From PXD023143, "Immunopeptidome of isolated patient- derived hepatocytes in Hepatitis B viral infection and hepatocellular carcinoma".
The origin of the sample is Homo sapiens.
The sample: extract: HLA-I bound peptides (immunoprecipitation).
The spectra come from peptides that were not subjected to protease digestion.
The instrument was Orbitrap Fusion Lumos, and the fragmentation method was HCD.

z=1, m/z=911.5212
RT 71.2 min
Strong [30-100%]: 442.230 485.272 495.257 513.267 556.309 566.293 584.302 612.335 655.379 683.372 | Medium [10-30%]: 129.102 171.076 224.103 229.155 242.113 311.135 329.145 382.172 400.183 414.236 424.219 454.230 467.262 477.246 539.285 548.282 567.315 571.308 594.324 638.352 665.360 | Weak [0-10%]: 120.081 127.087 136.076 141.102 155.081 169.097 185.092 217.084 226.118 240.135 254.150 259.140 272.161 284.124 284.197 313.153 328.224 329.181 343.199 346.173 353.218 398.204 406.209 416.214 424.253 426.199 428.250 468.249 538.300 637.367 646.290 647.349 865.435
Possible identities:
1. APSGSLAVPL	leaning, 75%
2. PSGSLAVPLA	doubtful, 20%
Another sequence also explains some of the peaks.
Precursor neutral mass: 910.514 Da
Marked peaks for the leading candidate: y2 at 229.155; y3 at 328.224; b2 at 169.097; b4 at 313.153; b5 at 400.183; b6 at 513.267; b7 at 584.302; b8 at 683.372; b5-H2O at 382.172; b6-H2O at 495.257; b7-H2O at 566.293; b8-H2O at 665.360; a2 at 141.102; a6 at 485.272; a7 at 556.309; a8 at 655.379; int. PS at 185.092; int. PSG-H2O at 224.103; int. PSG at 242.113; int. SLA-H2O at 254.150; int. SLA at 272.161; int. LAV at 284.197; int. PSGS at 329.145; int. GSLA at 329.181; int. PSGSL at 442.230